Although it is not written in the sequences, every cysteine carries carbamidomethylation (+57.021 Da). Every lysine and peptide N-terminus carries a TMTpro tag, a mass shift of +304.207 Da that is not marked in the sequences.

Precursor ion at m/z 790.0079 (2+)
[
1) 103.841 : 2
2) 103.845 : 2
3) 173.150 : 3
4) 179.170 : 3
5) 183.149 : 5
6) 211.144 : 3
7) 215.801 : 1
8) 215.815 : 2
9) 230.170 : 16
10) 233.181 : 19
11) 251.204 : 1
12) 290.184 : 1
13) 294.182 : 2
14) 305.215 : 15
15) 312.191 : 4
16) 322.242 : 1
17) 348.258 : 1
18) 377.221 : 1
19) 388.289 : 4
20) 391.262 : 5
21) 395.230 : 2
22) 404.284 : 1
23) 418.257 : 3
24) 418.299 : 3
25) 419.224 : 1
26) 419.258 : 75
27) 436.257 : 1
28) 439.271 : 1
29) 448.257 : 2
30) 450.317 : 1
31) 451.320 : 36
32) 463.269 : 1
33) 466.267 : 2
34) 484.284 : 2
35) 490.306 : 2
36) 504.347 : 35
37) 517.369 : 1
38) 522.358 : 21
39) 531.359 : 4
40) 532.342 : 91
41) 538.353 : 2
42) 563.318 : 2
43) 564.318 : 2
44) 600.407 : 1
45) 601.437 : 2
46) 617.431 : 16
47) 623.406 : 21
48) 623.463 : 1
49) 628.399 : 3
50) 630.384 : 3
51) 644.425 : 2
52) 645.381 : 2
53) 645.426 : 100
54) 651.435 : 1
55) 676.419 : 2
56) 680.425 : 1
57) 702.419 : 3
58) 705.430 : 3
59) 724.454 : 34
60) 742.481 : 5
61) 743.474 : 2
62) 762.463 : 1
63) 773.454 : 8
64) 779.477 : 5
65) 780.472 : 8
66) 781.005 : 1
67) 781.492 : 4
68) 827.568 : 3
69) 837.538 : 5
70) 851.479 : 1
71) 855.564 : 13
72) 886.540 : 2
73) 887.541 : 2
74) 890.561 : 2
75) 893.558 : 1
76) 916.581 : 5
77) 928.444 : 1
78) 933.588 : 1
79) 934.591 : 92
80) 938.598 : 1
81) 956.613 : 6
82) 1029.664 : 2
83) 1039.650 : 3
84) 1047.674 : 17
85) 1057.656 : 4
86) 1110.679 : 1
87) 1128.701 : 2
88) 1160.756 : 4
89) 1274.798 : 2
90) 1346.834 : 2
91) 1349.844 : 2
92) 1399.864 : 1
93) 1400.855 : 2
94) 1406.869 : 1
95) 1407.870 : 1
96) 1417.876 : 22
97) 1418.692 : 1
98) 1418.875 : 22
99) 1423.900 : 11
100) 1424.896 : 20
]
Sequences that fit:
* NILPITTAK - 99%
Calculated mass: 1578.0002 Da
Mass error: +0.7 ppm
Cleavages seen: 8 of 8
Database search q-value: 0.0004
Order taken from the database: none
Interpreted peaks: 451.32 = y1 +K | 522.36 = y2 +A | 623.41 = y3 +T | 724.45 = y4 +T | 837.54 = y5 +I | 934.59 = y6 +P | 1047.67 = y7 +L | 1160.76 = y8 +I | 419.26 = b1 +N | 532.34 = b2 +I | 645.43 = b3 +L | 742.48 = b4 +P | 855.56 = b5 +I | 956.61 = b6 +T | 1057.66 = b7 +T | 1128.70 = b8 +A | 916.58 = y6-H2O | 1029.66 = y7-H2O | 628.40 = b3-NH3 | 938.60 = b6-H2O | 1039.65 = b7-H2O | 1110.68 = b8-H2O | 391.26 = a1 | 504.35 = a2 | 617.43 = a3 | 827.57 = a5 | 781.01 = precursor-H2O++ | 781.49 = precursor-NH3++ | 183.15 = int LP-CO | 211.14 = int LP | 294.18 = int PIT-H2O | 312.19 = int PIT | 305.22 = intact tag

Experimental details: Sample from Homo sapiens. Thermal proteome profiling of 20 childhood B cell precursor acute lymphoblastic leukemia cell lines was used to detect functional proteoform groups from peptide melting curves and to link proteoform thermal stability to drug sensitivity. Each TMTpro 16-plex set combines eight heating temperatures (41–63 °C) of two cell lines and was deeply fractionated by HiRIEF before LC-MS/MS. Recorded for this sample: material: cells; health: childhood B cell precursor acute lymphoblastic leukemia; extract: soluble protein after heat treatment; fraction: 56. Proteins were cut into peptides with trypsin. These are HCD spectra acquired on Q Exactive HF.